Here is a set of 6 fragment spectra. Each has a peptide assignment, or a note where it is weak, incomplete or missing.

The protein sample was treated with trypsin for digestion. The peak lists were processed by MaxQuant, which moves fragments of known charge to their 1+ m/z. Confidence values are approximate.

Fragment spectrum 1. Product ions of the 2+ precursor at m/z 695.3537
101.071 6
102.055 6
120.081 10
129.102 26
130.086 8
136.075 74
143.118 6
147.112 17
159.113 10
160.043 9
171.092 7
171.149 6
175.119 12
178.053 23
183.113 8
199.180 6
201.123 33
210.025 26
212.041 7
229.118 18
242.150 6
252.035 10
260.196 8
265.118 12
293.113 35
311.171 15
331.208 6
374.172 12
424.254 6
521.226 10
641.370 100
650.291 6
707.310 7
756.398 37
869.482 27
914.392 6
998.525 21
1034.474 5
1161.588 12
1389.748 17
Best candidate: EVYEIDPVNGVR
Confidence: firm, 99%
Precursor mass error: -0.5 ppm
Neutral mass: 1388.693 Da
Stretches of unproven order: E1-V2, P7-N9, G10-V11
Fragment matches: y1 = 175.119, y3 = 331.208, y6 = 641.370, y7 = 756.398, y8 = 869.482, y9 = 998.525, y10 = 1161.588, b2 = 229.118, b4 = 521.226, b3-H2O = 374.172, a1 = 102.055, a2 = 201.123, int YE-CO = 265.118, int YE = 293.113, int PVN = 311.171, Imm-Y = 136.075

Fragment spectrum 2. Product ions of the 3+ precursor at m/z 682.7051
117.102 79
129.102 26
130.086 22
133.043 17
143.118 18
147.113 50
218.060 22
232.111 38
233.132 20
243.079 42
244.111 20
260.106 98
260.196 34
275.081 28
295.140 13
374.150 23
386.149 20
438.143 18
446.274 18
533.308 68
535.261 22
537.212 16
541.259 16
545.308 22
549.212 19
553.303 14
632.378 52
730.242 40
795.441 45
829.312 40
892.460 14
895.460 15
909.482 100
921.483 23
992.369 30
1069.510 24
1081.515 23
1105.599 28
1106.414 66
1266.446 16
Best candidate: GC(cam)ITATTQALQILQNTGKK
Confidence: tentative, 60%
Competing matches: none of these, tentative, 40%
Neutral mass: 2045.093 Da
Fragment matches: y1 = 147.113, b2 = 218.060, y1-H2O = 129.102, y1-NH3 = 130.086, Imm-C(cam) = 133.043

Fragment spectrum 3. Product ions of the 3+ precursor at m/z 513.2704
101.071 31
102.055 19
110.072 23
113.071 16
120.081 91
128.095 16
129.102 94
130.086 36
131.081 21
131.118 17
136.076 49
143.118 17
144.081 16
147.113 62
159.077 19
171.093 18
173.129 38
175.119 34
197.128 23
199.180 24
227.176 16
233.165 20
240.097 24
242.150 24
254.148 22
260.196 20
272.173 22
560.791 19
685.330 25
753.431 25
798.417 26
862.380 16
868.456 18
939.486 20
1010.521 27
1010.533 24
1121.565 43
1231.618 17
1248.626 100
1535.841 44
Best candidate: GTIQQAADDHLQLK
Confidence: firm, 99%
Precursor mass error: -0.2 ppm
Neutral mass: 1536.789 Da
Stretches of unproven order: G1-T2, I3-Q5, D9-Q12
Fragment matches: y1 = 147.113, y2 = 260.196, y6 = 753.431, y7 = 868.456, y8 = 939.486, y9 = 1010.521, b2 = 159.077, y1-H2O = 129.102, y1-NH3 = 130.086, y10-NH3 = 1121.565, y10-H2O++ = 560.791, y11-H2O = 1248.626, b3-H2O = 254.148, a2 = 131.081, Imm-Q = 101.071, Imm-H = 110.072

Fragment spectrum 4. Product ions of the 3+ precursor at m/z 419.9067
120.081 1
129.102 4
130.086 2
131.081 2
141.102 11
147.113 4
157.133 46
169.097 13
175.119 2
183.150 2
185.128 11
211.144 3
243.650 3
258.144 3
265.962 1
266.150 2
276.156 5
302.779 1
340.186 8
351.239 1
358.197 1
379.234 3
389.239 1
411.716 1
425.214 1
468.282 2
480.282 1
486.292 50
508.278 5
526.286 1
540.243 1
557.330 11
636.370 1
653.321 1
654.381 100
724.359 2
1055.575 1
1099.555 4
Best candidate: ALEEAGAKVELK
Confidence: good, 85%
Competing matches: ALEEAGAKVLEK, speculative, 5%
Two adjacent residues could be the other way round.
Precursor mass error: +0.5 ppm
Neutral mass: 1256.698 Da
Stretches of unproven order: A1-L2, E3-V9, E10-L11
Fragment matches (first sequence): y1 = 147.113, y3 = 389.239, b2 = 185.128, y1-H2O = 129.102, y1-NH3 = 130.086, y10-H2O = 1055.575, a2 = 157.133

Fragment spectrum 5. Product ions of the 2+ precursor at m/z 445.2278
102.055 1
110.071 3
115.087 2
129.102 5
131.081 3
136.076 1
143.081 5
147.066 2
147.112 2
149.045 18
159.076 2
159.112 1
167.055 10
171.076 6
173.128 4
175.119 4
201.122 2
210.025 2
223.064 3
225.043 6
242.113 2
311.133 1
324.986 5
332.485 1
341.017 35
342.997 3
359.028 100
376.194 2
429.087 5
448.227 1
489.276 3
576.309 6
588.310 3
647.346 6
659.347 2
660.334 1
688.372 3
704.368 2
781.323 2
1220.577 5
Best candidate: ASAQQTAGR
Confidence: speculative, 30%
Competing matches: PGSASSGVAR isolated at M+1, speculative, 15%; none of these, tentative, 55%
Another sequence also explains some of the peaks.
Neutral mass: 888.441 Da
Fragment matches (first sequence): y1 = 175.119, y6 = 660.334, b2 = 159.076, a2 = 131.081

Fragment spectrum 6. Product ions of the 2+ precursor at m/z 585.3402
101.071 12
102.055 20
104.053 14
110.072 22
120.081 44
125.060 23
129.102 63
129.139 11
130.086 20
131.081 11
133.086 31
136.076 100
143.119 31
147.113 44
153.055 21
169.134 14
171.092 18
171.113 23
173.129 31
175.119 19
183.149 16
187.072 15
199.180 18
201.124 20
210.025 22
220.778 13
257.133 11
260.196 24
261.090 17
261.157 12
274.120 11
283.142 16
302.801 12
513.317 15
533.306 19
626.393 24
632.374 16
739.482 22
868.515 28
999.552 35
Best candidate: AVMELLQLPR
Confidence: good, 95%
Precursor mass error: +1.7 ppm
Neutral mass: 1168.666 Da
Stretches of unproven order: A1-V2, Q7-P9
Fragment matches: y1 = 175.119, y4 = 513.317, y5 = 626.393, y6 = 739.482, y7 = 868.515, y8 = 999.552, b2 = 171.113, a2 = 143.119, Imm-Q = 101.071, Imm-E = 102.055, Imm-M = 104.053